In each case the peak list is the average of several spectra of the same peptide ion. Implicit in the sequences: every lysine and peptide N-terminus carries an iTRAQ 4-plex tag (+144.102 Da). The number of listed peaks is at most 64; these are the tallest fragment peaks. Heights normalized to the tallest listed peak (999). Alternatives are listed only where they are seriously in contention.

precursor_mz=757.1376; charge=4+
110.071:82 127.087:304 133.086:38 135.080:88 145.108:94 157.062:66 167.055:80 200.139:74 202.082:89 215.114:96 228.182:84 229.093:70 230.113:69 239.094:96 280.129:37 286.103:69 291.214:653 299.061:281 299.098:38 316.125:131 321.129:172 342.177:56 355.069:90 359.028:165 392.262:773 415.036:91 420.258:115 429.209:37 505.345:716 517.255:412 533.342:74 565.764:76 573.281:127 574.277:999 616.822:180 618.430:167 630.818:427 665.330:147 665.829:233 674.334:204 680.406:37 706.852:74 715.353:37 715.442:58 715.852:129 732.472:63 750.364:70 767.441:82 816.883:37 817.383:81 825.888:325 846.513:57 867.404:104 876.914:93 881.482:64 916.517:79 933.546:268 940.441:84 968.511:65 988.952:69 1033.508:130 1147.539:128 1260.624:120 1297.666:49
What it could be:
* EEKNEDNISTSDTQNVSNNIITK, 99%
PTMs: only the fixed ones
Elemental formula: C116[13C]9H209N34[15N]3O49
Theoretical neutral mass: 3024.5213 Da
Intensity explained: 69%
Order not shown by the fragments: E1-D6, T10-D12, T13-Q14, N15-V16
Matched peaks: {"291.214": "y1 +K", "392.262": "y2 +T", "505.345": "y3 +I", "618.430": "y4 +I", "732.472": "y5 +N", "846.513": "y6 +N", "933.546": "y7 +S", "1033.508": "b6", "517.255": "b6^2+", "1147.539": "b7 +N", "574.277": "b7^2+", "1260.624": "b8 +I", "630.818": "b8^2+", "674.334": "b9^2+ +S", "825.888": "b12^2+ +TSD", "940.441": "b14^2+ +TQ", "715.442": "y5-NH3", "916.517": "y7-NH3", "565.764": "b7-NH3^2+", "665.330": "b9-H2O^2+", "715.852": "b10-H2O^2+", "816.883": "b12-H2O^2+", "867.404": "b13-H2O^2+", "988.952": "b15-NH3^2+", "202.082": "int. SN", "229.093": "int. NN", "230.113": "int. TQ", "316.125": "int. SNN", "342.177": "int. QNV", "429.209": "int. QNVS", "145.108": "intact tag", "665.829": "b9-H2O^2+ iso1"}

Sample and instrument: The biological material was derived from Plasmodium falciparum. Fragmentation by HCD.